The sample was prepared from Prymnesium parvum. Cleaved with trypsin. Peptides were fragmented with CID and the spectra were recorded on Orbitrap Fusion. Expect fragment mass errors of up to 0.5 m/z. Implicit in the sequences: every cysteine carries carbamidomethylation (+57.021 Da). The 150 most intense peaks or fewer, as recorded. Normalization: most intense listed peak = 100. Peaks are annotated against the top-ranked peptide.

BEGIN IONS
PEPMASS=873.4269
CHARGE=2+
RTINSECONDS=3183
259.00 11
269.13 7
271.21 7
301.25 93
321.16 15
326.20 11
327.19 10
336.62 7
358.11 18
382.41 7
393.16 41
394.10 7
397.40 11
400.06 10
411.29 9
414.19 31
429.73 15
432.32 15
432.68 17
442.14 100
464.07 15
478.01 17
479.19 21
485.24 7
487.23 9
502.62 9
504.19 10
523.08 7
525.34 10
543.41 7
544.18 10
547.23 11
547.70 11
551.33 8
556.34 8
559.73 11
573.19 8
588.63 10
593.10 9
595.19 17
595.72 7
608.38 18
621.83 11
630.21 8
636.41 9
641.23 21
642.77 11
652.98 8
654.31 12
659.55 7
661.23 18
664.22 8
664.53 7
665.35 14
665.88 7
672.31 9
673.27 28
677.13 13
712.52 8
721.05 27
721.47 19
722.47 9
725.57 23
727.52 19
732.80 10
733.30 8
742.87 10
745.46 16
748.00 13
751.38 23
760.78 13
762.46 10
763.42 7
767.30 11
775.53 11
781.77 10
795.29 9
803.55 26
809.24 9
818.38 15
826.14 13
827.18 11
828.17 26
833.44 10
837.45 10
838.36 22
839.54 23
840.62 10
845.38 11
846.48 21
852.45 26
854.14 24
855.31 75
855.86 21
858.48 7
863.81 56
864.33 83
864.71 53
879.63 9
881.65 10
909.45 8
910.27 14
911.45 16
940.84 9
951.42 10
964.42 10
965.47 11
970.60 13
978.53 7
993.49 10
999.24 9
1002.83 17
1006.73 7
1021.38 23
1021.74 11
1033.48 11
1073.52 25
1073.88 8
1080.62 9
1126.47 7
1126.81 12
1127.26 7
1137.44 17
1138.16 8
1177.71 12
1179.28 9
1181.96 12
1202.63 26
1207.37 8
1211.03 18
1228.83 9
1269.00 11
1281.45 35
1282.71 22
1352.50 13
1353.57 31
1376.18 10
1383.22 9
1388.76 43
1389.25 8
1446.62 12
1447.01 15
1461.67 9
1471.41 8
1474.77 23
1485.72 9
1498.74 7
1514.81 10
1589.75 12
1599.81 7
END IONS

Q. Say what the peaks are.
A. p-H2O(2+) = 864.33 | y13 = 1388.76 | b6 = 673.27 | y11 = 1202.63 | y10 = 1073.52 | b14 = 1474.77 | y8 = 839.54 | y7 = 725.57 | b9 = 1021.38 | b3 = 358.11 | y8 iso1 = 840.62 | b5 = 544.18

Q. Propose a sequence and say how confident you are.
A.
- SNRGEEAYNPSGIVPR: firm

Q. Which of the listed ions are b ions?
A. b3, b5, b6, b9 and b14.

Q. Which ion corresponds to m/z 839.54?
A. That's y8 at m/z 839.54, in other words the last 8 residues (NPSGIVPR), charge 1+.